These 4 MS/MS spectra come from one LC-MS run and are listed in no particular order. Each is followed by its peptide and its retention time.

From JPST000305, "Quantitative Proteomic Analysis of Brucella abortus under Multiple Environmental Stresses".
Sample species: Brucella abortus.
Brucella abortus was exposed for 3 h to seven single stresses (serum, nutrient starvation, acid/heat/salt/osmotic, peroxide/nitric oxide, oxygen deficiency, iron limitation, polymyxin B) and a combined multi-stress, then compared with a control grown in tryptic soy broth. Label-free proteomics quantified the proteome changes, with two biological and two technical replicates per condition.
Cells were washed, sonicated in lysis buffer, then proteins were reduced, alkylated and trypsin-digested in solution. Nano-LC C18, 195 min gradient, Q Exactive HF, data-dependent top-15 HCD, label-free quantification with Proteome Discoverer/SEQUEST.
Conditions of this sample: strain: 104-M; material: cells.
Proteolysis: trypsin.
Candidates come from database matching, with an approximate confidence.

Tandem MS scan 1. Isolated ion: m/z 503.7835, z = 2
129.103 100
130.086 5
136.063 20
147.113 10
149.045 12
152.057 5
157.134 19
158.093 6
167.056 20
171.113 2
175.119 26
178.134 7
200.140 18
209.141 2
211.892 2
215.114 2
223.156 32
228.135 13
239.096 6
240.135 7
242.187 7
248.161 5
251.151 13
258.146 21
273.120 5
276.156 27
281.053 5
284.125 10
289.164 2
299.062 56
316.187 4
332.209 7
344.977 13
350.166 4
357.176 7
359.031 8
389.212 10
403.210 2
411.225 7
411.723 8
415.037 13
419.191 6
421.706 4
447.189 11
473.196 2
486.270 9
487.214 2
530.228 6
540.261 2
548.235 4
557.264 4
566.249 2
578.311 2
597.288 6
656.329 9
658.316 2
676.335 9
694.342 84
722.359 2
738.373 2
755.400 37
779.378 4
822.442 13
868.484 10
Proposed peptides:
1. ALKPGEYTK, probability 99%
Explained peaks: 129.103 = y1-H2O, 130.086 = y1-NH3, 147.113 = y1, 157.134 = a2, 248.161 = y2, 284.125 = int(PGE), 403.210 = y7-NH3 2+, 411.225 = y3, 411.723 = y7 2+, 447.189 = int(PGEY), 548.235 = int(PGEYT), 597.288 = y5, 676.335 = y6-H2O, 694.342 = y6, 822.442 = y7
RT (min): 16.6

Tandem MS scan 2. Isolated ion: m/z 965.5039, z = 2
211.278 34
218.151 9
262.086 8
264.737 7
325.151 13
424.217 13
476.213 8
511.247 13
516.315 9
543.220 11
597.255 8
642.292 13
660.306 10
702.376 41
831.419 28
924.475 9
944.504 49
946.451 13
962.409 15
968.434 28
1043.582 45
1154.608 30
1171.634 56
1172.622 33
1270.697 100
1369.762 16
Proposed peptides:
1. MSSGPTVVQVLEGENAIAK, probability 99%
Explained peaks: 218.151 = y2, 516.315 = y5, 543.220 = b6-H2O, 642.292 = b7-H2O, 660.306 = b7, 702.376 = y7, 831.419 = y8, 944.504 = y9, 1043.582 = y10, 1154.608 = y11-NH3, 1171.634 = y11, 1270.697 = y12, 1369.762 = y13
RT (min): 63.4

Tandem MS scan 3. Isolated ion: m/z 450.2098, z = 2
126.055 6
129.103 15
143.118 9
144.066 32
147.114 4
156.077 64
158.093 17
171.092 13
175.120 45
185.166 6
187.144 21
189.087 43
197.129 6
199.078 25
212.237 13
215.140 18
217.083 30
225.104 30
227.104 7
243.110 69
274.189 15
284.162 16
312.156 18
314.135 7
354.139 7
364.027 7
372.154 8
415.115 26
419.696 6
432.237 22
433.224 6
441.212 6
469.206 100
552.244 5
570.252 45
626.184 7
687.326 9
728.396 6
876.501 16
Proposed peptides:
1. DTITPESH, probability 99%
Explained peaks: 156.077 = y1, 187.144 = int(TI-CO), 189.087 = a2, 197.129 = int(TI-H2O), 215.140 = int(TI), 217.083 = b2, 227.104 = int(PE), 243.110 = y2, 312.156 = b3-H2O, 314.135 = int(PES), 354.139 = y3-H2O, 372.154 = y3, 469.206 = y4, 552.244 = y5-H2O, 570.252 = y5
RT (min): 17.5

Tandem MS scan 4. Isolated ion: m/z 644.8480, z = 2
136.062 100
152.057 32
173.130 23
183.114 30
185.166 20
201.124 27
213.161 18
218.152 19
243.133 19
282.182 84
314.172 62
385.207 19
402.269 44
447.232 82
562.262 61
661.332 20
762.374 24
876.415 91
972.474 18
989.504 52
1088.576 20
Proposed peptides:
1. VTVLNTVN[+0.9840]QSGR, probability 98%
Explained peaks: 173.130 = a2, 183.114 = b2-H2O, 185.166 = int(VL-CO), 201.124 = b2, 213.161 = int(VL), 282.182 = b3-H2O, 447.232 = y4, 562.262 = y5, 661.332 = y6, 762.374 = y7, 876.415 = y8, 972.474 = y9-NH3, 989.504 = y9, 1088.576 = y10
RT (min): 33.4